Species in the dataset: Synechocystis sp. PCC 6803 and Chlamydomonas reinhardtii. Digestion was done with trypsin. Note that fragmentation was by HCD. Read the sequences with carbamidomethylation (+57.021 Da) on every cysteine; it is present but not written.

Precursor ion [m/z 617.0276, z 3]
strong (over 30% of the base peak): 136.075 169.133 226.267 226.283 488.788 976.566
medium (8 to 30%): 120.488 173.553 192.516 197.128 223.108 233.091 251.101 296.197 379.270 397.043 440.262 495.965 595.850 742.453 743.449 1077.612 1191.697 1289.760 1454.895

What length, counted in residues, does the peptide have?
16 residues long.

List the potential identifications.
YSLPVVLTPHQNLVLR
Probability correct: 99%

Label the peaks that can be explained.
m/z 976.566: y8
m/z 169.133: internal-PV-CO
m/z 488.788: y8++
m/z 136.075: immonium Y
m/z 197.128: internal-PV
m/z 440.262: y7++
m/z 1077.612: y9
m/z 296.197: internal-PVV
m/z 743.449: y13++
m/z 251.101: b2
m/z 742.453: y6
m/z 233.091: b2-H2O
m/z 1289.760: y11
m/z 495.965: y13+++
m/z 223.108: a2
m/z 595.850: y10++